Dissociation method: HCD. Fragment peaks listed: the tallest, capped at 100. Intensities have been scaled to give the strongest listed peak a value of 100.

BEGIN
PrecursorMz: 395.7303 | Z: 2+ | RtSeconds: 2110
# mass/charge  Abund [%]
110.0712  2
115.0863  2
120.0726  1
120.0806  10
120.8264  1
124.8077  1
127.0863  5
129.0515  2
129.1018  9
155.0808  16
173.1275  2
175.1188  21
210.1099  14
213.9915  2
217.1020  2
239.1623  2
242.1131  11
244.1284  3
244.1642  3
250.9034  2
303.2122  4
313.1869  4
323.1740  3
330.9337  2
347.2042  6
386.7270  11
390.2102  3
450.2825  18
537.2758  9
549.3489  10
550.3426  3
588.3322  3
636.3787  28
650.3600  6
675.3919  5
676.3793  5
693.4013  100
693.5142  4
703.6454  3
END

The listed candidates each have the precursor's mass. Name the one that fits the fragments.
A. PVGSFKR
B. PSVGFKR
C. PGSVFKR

C

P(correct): 0.99
Ions assigned:
ion	m/z
F immonium	120.0806
a2	127.0863
b2	155.0808
y1	175.1188
b3	242.1131
int GSV	244.1284
y2	303.2122
b4-H2O	323.1740
y6^2	347.2042
precursor-H2O^2	386.7270
y3	450.2825
y4	549.3489
y5	636.3787
y6-H2O	675.3919
y6-NH3	676.3793
y6	693.4013